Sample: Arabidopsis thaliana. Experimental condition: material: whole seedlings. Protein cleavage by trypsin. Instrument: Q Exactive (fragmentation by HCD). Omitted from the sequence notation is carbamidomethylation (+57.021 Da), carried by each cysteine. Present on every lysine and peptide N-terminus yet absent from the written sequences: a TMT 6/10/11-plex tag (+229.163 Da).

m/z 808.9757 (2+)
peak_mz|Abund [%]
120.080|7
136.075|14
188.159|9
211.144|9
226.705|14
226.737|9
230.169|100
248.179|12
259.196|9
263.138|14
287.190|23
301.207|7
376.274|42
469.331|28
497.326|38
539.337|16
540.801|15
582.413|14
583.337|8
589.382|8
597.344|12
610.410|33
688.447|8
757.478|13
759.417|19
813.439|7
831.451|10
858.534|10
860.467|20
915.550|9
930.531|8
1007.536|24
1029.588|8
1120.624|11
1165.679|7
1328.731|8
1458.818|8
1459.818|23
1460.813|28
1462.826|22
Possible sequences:
  GPIIFTGYYK | 99%
Modifications: only the fixed ones
Formula: C74[13C]8H123N13[15N]2O18
Calculated mass: 1615.9380 Da
Explained intensity: 63%
Backbone bonds with an ion: 8 of 9
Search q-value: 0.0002
Observed mass: 1615.937 Da
Residues whose order the peaks leave open: P2-I3
Peaks accounted for:
* 120.08 = imm(F)
* 136.08 = imm(Y)
* 211.14 = int(PI)
* 230.17 = cleaved tag
* 259.20 = a1
* 287.19 = b1
* 376.27 = y1
* 469.33 = a3
* 497.33 = b3
* 539.34 = y2
* 582.41 = a4
* 610.41 = b4
* 757.48 = b5
* 759.42 = y4
* 860.47 = y5
* 915.55 = b7
* 1007.54 = y6
* 1120.62 = y7